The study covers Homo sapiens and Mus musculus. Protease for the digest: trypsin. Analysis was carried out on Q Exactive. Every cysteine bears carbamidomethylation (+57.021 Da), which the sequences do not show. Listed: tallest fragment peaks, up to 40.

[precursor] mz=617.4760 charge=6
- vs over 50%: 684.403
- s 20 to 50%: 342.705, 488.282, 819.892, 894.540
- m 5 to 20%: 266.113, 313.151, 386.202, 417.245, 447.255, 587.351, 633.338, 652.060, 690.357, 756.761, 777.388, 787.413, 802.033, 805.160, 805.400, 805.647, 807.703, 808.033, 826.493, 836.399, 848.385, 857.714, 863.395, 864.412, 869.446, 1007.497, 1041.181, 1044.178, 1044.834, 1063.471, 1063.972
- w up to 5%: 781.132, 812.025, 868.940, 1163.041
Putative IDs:
1. TVQGPPTSDDIFEREYKYGAHNYHPLPVALER - 90%
Mods: none | Cleavages seen: 8 of 31 | Precursor neutral mass: 3698.812 Da | Residues whose order the peaks leave open: T1-G4, P5-K17, G19-H24, P25-L26, L30-R32
Peaks accounted for: 684.403 [y6]; 342.705 [y6++]; 488.282 [y4]; 894.540 [y8]; 587.351 [y5]; 386.202 [b4]; 417.245 [y3]; 869.446 [y15++ isotope]; 787.413 [y14++]; 868.940 [y15++]